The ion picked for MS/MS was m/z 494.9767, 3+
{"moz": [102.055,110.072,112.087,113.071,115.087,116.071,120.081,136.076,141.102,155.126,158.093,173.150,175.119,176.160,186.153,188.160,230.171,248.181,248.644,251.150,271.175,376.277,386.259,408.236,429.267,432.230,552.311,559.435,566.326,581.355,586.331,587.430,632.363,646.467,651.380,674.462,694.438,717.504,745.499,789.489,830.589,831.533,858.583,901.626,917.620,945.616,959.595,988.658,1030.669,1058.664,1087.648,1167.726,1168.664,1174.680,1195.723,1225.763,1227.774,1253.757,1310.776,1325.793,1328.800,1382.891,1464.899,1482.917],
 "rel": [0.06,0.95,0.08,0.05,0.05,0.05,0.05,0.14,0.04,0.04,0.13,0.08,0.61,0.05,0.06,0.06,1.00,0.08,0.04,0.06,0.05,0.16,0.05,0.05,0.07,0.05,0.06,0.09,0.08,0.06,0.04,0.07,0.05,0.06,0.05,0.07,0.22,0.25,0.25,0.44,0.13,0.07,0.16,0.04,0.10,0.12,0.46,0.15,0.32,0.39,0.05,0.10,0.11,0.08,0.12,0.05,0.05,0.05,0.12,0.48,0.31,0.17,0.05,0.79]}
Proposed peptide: [TMT6plex]-K[TMT6plex]SDLGVHLR
Confidence in the match: 0.99
Monoisotopic mass: 1481.9084 Da; Error: -0.1 ppm; Backbone bonds with an ion: 8 of 8; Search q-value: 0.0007; Protein match: Transcriptional repressor CTCF (CTCF, P49711); Residues: 449-457; Neutral mass: 1481.908 Da; Order not fixed by the main ion series: none
Explained peaks:
* 110.072 = Imm-H
* 112.087 = Imm-R-NH3
* 158.093 = y1-NH3
* 175.119 = y1
* 230.171 = tag ion
* 271.175 = y2-NH3
* 408.236 = y3-NH3
* 559.435 = a1
* 581.355 = y5
* 587.430 = b1
* 646.467 = a2
* 674.462 = b2
* 694.438 = y6
* 789.489 = b3
* 959.595 = b5
* 1030.669 = a6
* 1058.664 = b6
* 1167.726 = a7
* 1195.723 = b7
* 1482.917 = precursor

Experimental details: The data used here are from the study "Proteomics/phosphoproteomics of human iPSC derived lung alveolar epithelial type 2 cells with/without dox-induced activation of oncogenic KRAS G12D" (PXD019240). The sample comes from Homo sapiens. Sample details: strain: iPSC line with NKX2-1 GFP and SFTPC tdTomato reporters; material: iPSC-derived alveolar epithelial type 2 cells; genotype: doxycycline-inducible KRAS G12D in AAVS1; extract: whole proteome; tmt mix: doxycycline vs vehicle. Cleaved with trypsin. The peptides were measured on Q Exactive HF-X. Charge deconvolution was applied to those fragments whose charge was readable.